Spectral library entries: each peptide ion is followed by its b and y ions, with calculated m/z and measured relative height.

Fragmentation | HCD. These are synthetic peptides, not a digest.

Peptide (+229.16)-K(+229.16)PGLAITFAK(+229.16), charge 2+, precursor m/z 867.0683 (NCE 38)
| 376.276 | 270 | = y1
| 447.313 | 190 | = y2
| 463.315 | 40 | = b5 2+
| 519.857 | 30 | = b6 2+
| 570.381 | 50 | = b7 2+
| 587.428 | 999 | = b1
| 594.381 | 170 | = y3
| 643.915 | 10 | = b8 2+
| 679.434 | 10 | = b9 2+
| 684.481 | 10 | = b2
| 695.429 | 240 | = y4
| 741.502 | 40 | = b3
| 808.513 | 80 | = y5
| 854.586 | 90 | = b4
| 879.550 | 90 | = y6
| 925.624 | 100 | = b5
| 1038.708 | 80 | = b6
| 1049.656 | 30 | = y8
| 1139.755 | 40 | = b7
| 1146.708 | 579 | = y9
| 1286.824 | 40 | = b8
| 1357.861 | 30 | = b9

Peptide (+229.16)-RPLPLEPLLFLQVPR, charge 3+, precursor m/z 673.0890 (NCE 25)
| 272.172 | 125 | = y2
| 347.234 | 62 | = b4 2+
| 371.240 | 62 | = y3
| 403.776 | 125 | = b5 2+
| 468.297 | 999 | = b6 2+
| 499.299 | 187 | = y4
| 516.824 | 437 | = b7 2+
| 541.840 | 187 | = y9 2+
| 573.366 | 562 | = b8 2+
| 612.383 | 250 | = y5
| 629.908 | 500 | = b9 2+

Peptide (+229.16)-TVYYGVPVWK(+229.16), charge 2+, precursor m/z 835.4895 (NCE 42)
| 331.218 | 999 | = b1
| 376.276 | 559 | = y1
| 430.286 | 759 | = b2
| 562.355 | 579 | = y2
| 593.350 | 509 | = b3
| 661.423 | 70 | = y3
| 756.413 | 220 | = b4
| 758.476 | 609 | = y4
| 813.434 | 559 | = b5
| 857.545 | 30 | = y5
| 912.503 | 160 | = b6
| 914.566 | 50 | = y6
| 1077.629 | 20 | = y7
| 1108.624 | 20 | = b8
| 1240.693 | 10 | = y8

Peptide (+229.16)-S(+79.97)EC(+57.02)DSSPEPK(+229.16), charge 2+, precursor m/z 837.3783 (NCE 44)
| 376.276 | 170 | = y1
| 397.169 | 50 | = b1
| 473.328 | 999 | = y2
| 602.371 | 40 | = y3
| 699.424 | 170 | = y4
| 786.456 | 30 | = y5
| 801.269 | 30 | = b4
| 873.488 | 50 | = y6

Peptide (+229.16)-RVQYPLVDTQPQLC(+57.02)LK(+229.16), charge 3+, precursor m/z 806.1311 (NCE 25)
| 376.276 | 125 | = y1
| 388.734 | 42 | = b4 2+
| 489.360 | 104 | = y2
| 493.803 | 62 | = b6 2+
| 494.297 | 833 | = y6 2+
| 543.337 | 83 | = b7 2+
| 558.326 | 21 | = y7 2+
| 600.851 | 458 | = b8 2+
| 649.390 | 229 | = y3
| 651.374 | 104 | = b9 2+
| 715.404 | 999 | = b10 2+
| 715.897 | 708 | = y10 2+
| 762.474 | 166 | = y4
| 763.930 | 42 | = b11 2+
| 776.462 | 42 | = b4
| 820.966 | 21 | = y12 2+
| 827.959 | 208 | = b12 2+
| 884.501 | 187 | = b13 2+
| 890.533 | 62 | = y5
| 964.517 | 83 | = b14 2+
| 986.598 | 42 | = b6
| 987.586 | 749 | = y6
| 1021.059 | 62 | = b15 2+
| 1085.667 | 42 | = b7
| 1115.644 | 21 | = y7
| 1200.694 | 62 | = b8
| 1216.692 | 146 | = y8
| 1301.741 | 42 | = b9
| 1331.719 | 42 | = y9
| 1429.800 | 270 | = b10
| 1430.787 | 208 | = y10

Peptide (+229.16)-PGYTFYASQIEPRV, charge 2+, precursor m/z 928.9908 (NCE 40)
| 274.187 | 30 | = y2
| 371.240 | 999 | = y3
| 384.244 | 220 | = b2
| 547.308 | 200 | = b3
| 613.367 | 30 | = y5
| 648.355 | 260 | = b4
| 795.424 | 350 | = b5
| 828.457 | 50 | = y7
| 899.495 | 80 | = y8
| 958.487 | 200 | = b6
| 1029.524 | 160 | = b7
| 1062.558 | 50 | = y9
| 1116.556 | 70 | = b8
| 1209.626 | 60 | = y10
| 1244.615 | 90 | = b9
| 1310.674 | 40 | = y11
| 1486.742 | 40 | = b11

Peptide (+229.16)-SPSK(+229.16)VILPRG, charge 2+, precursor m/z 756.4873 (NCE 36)
| 317.202 | 879 | = b1
| 329.193 | 330 | = y3
| 442.277 | 150 | = y4
| 479.310 | 130 | = b5 2+
| 535.852 | 420 | = b6 2+
| 555.361 | 70 | = y5
| 592.394 | 779 | = b7 2+
| 598.390 | 999 | = y9 2+
| 654.430 | 80 | = y6
| 718.971 | 470 | = b9 2+
| 858.545 | 90 | = b4
| 957.613 | 120 | = b5
| 1070.697 | 240 | = b6
| 1183.781 | 240 | = b7
| 1195.772 | 719 | = y9

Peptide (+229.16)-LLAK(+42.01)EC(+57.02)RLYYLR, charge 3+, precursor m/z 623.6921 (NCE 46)
| 175.119 | 999 | = y1
| 288.203 | 100 | = y2
| 343.254 | 599 | = b1
| 349.244 | 20 | = b4 2+
| 442.261 | 20 | = y6 2+
| 451.266 | 150 | = y3
| 456.338 | 549 | = b2
| 522.276 | 120 | = y7 2+
| 527.375 | 360 | = b3
| 571.831 | 280 | = b7 2+
| 614.330 | 220 | = y4
| 628.373 | 60 | = b8 2+
| 671.850 | 20 | = y9 2+
| 697.481 | 180 | = b4
| 707.369 | 20 | = y10 2+
| 709.905 | 90 | = b9 2+
| 727.414 | 210 | = y5
| 763.911 | 30 | = y11 2+
| 826.524 | 110 | = b5
| 986.554 | 30 | = b6

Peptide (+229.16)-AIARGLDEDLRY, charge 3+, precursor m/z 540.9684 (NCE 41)
| 182.081 | 50 | = y1
| 301.207 | 120 | = b1
| 321.218 | 90 | = b4 2+
| 338.182 | 40 | = y2
| 349.729 | 20 | = b5 2+
| 406.271 | 30 | = b6 2+
| 414.291 | 160 | = b2
| 451.266 | 649 | = y3
| 463.785 | 420 | = b7 2+
| 485.328 | 130 | = b3
| 528.306 | 130 | = b8 2+
| 566.293 | 40 | = y4
| 585.819 | 999 | = b9 2+
| 604.307 | 10 | = y10 2+
| 642.361 | 40 | = b10 2+
| 660.849 | 10 | = y11 2+
| 695.336 | 90 | = y5
| 810.363 | 70 | = y6
| 980.468 | 40 | = y8

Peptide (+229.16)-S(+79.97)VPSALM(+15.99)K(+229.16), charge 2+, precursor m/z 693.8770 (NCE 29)
| 376.276 | 809 | = y1
| 397.169 | 999 | = b1
| 446.262 | 120 | = y6 2+
| 496.237 | 260 | = b2
| 523.311 | 140 | = y2
| 636.395 | 490 | = y3
| 707.432 | 70 | = y4
| 751.359 | 60 | = b5
| 864.443 | 60 | = b6
| 891.517 | 859 | = y6
| 990.586 | 200 | = y7